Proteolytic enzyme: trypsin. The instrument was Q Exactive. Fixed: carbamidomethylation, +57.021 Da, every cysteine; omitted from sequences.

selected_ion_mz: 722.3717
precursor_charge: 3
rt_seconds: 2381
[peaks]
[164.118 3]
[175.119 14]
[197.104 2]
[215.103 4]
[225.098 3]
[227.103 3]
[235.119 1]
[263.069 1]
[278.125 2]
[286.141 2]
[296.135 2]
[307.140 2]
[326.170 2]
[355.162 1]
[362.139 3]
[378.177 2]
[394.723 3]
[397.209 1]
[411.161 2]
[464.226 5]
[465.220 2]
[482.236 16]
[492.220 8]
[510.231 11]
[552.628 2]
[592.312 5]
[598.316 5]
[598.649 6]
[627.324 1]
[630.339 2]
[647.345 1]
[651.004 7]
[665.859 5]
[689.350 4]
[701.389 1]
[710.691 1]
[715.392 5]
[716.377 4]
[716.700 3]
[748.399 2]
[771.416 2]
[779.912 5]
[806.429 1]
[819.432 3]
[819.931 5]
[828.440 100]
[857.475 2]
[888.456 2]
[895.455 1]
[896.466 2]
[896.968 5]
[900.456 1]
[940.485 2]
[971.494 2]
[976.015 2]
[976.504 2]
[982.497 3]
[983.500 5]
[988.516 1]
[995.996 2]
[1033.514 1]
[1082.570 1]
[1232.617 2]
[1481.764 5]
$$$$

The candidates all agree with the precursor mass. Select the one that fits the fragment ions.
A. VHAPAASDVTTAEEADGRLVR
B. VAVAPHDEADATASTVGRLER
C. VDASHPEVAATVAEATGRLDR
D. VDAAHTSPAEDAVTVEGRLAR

Option C, VDASHPEVAATVAEATGRLDR. Tally of matched b and y ions: 3 for A, 3 for B, 15 for C and 7 for D.

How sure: 0.99
Peak identities: 175.119 is y1 | 197.104 is int. SH-CO | 215.103 is b2 | 225.098 is int. SH | 227.103 is int. PE | 235.119 is int. HP | 278.125 is int. ASH-H2O | 286.141 is b3 | 296.135 is int. ASH | 326.170 is int. PEV | 355.162 is b4-H2O | 394.723 is y7(2+) | 397.209 is int. PEVA | 411.161 is int. DASH | 482.236 is a5 | 492.220 is b5-H2O | 510.231 is b5 | 627.324 is y18(3+) | 630.339 is y12(2+) | 651.004 is y19(3+) | 665.859 is y13(2+) | 689.350 is y20(3+) | 715.392 is y14(2+) | 716.700 is prec-NH3(3+) | 771.416 is y7-NH3 | 779.912 is y15(2+) | 819.432 is y16-H2O(2+) | 819.931 is y16-NH3(2+) | 828.440 is y16(2+) | 888.456 is y17-NH3(2+) | 896.968 is y17(2+) | 900.456 is y8-NH3 | 940.485 is y18(2+) | 971.494 is y9-NH3 | 988.516 is y9 | 995.996 is b20(2+) | 1033.514 is y20(2+)